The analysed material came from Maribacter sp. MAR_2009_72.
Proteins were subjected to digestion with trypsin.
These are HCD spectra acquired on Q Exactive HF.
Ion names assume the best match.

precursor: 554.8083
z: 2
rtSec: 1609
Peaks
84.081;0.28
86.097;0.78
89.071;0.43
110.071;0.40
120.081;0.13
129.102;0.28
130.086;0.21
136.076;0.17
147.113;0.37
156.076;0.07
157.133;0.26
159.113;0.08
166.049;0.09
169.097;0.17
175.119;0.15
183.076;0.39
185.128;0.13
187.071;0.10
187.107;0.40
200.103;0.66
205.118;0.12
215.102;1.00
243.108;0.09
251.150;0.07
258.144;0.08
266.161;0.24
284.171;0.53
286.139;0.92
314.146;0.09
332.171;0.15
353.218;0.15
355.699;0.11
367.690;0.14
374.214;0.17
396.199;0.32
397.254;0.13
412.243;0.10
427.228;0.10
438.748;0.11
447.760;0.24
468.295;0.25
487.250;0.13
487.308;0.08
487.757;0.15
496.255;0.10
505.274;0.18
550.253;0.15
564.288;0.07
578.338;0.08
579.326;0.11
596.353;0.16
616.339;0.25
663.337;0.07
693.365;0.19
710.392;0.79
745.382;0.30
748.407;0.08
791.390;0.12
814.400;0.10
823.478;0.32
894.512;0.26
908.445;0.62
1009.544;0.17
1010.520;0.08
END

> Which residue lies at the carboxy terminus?
That is lysine (K).

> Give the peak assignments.
215.10 b2
286.14 b3
710.39 y6
86.10 imm. L/I
200.10 internal QA
284.17 y2
187.11 a2
110.07 imm. H
147.11 y1
823.48 y7
129.10 y1-H2O
84.08 imm. K-NH3
894.51 y8
157.13 internal AL-CO
468.30 y4
447.76 y8++
266.16 y2-H2O
130.09 y1-NH3
693.37 y6-NH3
505.27 y9++
1009.54 y9
596.35 y5
397.25 y3
185.13 internal AL
579.33 y5-NH3
355.70 y6++
412.24 y7++
187.07 internal DA
427.23 internal ALNQ
314.15 internal NQA
243.11 internal NQ
258.14 a3
251.15 internal IH

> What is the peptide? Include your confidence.
VDALNQAIHK
P(correct): 0.99

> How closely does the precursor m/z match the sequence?
The calculated m/z is 554.8091, so the error is -1.5 ppm.